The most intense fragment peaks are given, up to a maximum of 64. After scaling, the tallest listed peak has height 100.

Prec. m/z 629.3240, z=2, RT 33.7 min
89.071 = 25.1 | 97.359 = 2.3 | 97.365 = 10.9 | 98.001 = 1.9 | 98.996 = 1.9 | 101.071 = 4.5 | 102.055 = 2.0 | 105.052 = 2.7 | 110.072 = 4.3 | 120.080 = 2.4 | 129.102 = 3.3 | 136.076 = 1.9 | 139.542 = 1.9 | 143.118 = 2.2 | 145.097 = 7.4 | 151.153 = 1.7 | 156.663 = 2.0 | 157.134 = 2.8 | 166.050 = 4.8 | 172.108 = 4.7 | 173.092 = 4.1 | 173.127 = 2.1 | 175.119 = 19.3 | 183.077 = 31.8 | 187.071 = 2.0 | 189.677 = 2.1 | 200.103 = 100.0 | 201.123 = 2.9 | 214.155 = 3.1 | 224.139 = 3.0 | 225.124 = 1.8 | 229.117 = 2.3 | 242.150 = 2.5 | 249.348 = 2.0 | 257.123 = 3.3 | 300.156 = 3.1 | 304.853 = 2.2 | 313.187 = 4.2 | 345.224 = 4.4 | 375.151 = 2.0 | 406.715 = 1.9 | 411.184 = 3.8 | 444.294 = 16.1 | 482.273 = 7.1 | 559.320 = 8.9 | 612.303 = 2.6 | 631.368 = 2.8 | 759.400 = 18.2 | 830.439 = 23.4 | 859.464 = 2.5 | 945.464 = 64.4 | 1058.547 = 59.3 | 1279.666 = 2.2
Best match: AQIDAEADVAVR (99%)
Modifications: none; Chemical formula: C52H88N16O20; Theoretical neutral mass: 1256.6361 Da; Error: -2.1 ppm; Matched intensity: 76%; Bond coverage: 8 of 11; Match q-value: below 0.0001; Precursor neutral mass: 1256.633 Da
Fragment ions: imm(Q) 101.071 | imm(E) 102.055 | a2 172.108 | y1 175.119 | b2-NH3 183.077 | DA internal 187.071 | b2 200.103 | ID-CO internal 201.123 | QI-CO internal 214.155 | ID internal 229.117 | QI internal 242.150 | IDA internal 300.156 | b3 313.187 | y3 345.224 | y8-H2O++ 406.715 | b4-NH3 411.184 | y4 444.294 | y5 559.320 | y7 759.400 | y8 830.439 | y9 945.464 | y10 1058.547

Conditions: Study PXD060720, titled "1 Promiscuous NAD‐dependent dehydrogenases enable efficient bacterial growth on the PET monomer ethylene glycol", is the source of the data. The material is from Paracoccus denitrificans SD1. Sample conditions: material: cells. Enzyme used for proteolysis: trypsin. Fragmentation: HCD; instrument: Orbitrap Exploris 480.